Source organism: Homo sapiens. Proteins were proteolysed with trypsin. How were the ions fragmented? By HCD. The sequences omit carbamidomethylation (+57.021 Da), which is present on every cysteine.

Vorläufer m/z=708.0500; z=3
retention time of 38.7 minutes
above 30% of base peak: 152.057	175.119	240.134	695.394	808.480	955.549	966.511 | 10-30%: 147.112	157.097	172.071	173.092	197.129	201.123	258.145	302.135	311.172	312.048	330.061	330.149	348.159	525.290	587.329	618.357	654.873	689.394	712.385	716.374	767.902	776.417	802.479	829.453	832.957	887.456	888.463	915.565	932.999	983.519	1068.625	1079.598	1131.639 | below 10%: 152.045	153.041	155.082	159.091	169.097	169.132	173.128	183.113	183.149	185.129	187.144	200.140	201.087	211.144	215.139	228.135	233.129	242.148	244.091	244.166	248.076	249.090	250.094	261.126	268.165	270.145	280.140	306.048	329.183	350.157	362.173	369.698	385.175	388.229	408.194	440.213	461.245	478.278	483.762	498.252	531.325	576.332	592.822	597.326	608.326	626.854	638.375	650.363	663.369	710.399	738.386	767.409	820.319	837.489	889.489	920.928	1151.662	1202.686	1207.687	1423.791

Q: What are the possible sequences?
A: [Carbamyl]-LTAELQDTKLHLEGQQVR
Conf.: secure

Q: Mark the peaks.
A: 966.511: y8 | 175.119: y1 | 240.134: b2-18 | 829.453: y7 | 157.097: b1 | 716.374: y6 | 587.329: y5 | 932.999: y16^2 | 1079.598: y9 | 311.172: b3-18 | 302.135: internal-TAE | 832.957: y14^2 | 258.145: b2 | 776.417: y13^2 | 654.873: y11^2 | 712.385: y12^2 | 767.902: y13-17^2 | 983.519: y17^2 | 483.762: y8^2 | 1207.687: y10 | 329.183: b3 | 767.409: y13-18^2 | 440.213: b4-18

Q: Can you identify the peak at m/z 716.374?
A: The signal at m/z 716.374 is annotated y6: the last 6 residues (EGQQVR), charge 1+.

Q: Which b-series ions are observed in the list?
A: b1, b2 and b3.

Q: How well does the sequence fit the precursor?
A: The theoretical value, m/z 708.0466, yields a relative error of +4.9 ppm.

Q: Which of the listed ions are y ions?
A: y1, y5, y6, y7, y8, y9, y10, y11, y12, y13, y14, y16 and y17.